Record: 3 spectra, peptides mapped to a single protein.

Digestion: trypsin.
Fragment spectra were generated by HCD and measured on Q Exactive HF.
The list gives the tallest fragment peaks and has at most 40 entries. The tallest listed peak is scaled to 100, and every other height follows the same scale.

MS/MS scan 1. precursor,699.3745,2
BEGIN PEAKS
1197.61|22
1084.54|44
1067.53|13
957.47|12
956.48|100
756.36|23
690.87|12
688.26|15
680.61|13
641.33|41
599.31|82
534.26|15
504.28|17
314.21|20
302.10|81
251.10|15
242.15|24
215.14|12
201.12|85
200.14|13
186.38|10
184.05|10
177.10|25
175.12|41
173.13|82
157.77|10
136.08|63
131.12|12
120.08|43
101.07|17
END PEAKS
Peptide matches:
1. SILQSIDHSLER [confident]
Fragment annotation:
BEGIN PEAKS
1197.61|22 <y10>
1084.54|44 <y9>
1067.53|13 <y9-NH3>
957.47|12 <none>
956.48|100 <y8>
756.36|23 <y6>
690.87|12 <none>
688.26|15 <none>
680.61|13 <none>
641.33|41 <y5>
599.31|82 <y10 2+>
534.26|15 <y9-NH3 2+>
504.28|17 <y4>
314.21|20 <b3>
302.10|81 <none>
251.10|15 <none>
242.15|24 <LQ internal>
215.14|12 <none>
201.12|85 <b2>
200.14|13 <none>
186.38|10 <none>
184.05|10 <none>
177.10|25 <none>
175.12|41 <y1>
173.13|82 <a2>
157.77|10 <none>
136.08|63 <none>
131.12|12 <none>
120.08|43 <none>
101.07|17 <Q immonium>
END PEAKS

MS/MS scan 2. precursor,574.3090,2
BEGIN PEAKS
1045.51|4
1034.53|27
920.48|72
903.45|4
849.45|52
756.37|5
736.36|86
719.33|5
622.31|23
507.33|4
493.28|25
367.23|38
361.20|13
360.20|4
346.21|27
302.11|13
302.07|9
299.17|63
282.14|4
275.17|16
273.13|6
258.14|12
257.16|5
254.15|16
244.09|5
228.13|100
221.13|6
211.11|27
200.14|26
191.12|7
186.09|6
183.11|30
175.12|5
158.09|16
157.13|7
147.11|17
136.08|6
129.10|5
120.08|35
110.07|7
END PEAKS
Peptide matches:
1. LNALNEFAQK [confident]
Fragment annotation:
BEGIN PEAKS
1045.51|4 <none>
1034.53|27 <y9>
920.48|72 <y8>
903.45|4 <y8-NH3>
849.45|52 <y7>
756.37|5 <none>
736.36|86 <y6>
719.33|5 <y6-NH3>
622.31|23 <y5>
507.33|4 <none>
493.28|25 <y4>
367.23|38 <none>
361.20|13 <none>
360.20|4 <none>
346.21|27 <y3>
302.11|13 <none>
302.07|9 <none>
299.17|63 <b3>
282.14|4 <b3-NH3>
275.17|16 <y2>
273.13|6 <none>
258.14|12 <y2-NH3>
257.16|5 <y2-H2O>
254.15|16 <none>
244.09|5 <NE internal>
228.13|100 <b2>
221.13|6 <none>
211.11|27 <b2-NH3>
200.14|26 <a2>
191.12|7 <none>
186.09|6 <NA internal>
183.11|30 <none>
175.12|5 <none>
158.09|16 <NA-CO internal>
157.13|7 <none>
147.11|17 <y1>
136.08|6 <none>
129.10|5 <y1-H2O>
120.08|35 <F immonium>
110.07|7 <none>
END PEAKS

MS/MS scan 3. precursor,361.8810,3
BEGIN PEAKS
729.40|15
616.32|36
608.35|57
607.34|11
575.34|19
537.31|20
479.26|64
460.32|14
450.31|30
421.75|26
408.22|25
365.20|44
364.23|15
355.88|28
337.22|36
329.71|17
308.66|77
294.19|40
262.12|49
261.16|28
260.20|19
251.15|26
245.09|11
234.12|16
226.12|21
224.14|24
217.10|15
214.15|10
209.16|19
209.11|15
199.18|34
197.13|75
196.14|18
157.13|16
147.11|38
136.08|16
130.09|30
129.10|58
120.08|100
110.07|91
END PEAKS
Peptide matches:
1. QLILHAFNK [confident]
Fragment annotation:
BEGIN PEAKS
729.40|15 <y6>
616.32|36 <y5>
608.35|57 <none>
607.34|11 <none>
575.34|19 <none>
537.31|20 <none>
479.26|64 <y4>
460.32|14 <none>
450.31|30 <b4-H2O>
421.75|26 <y7 2+>
408.22|25 <y3>
365.20|44 <y6 2+>
364.23|15 <ILH internal>
355.88|28 <prec-H2O 3+>
337.22|36 <b3-H2O>
329.71|17 <b6-H2O 2+>
308.66|77 <y5 2+>
294.19|40 <b5-H2O 2+>
262.12|49 <FN internal>
261.16|28 <y2>
260.20|19 <none>
251.15|26 <LH internal>
245.09|11 <none>
234.12|16 <FN-CO internal>
226.12|21 <none>
224.14|24 <b2-H2O>
217.10|15 <none>
214.15|10 <a2>
209.16|19 <none>
209.11|15 <none>
199.18|34 <none>
197.13|75 <none>
196.14|18 <none>
157.13|16 <none>
147.11|38 <y1>
136.08|16 <none>
130.09|30 <y1-NH3>
129.10|58 <y1-H2O>
120.08|100 <F immonium>
110.07|91 <H immonium>
END PEAKS

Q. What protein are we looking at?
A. Aldo/keto reductase (BSQ49_00980, A0A3Q8CL37, Liquorilactobacillus hordei).

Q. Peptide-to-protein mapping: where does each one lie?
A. QLILHAFNK (46-54), SILQSIDHSLER (115-126), LNALNEFAQK (263-272).

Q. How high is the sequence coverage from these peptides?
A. 9% of the protein: 31 of 330 residues.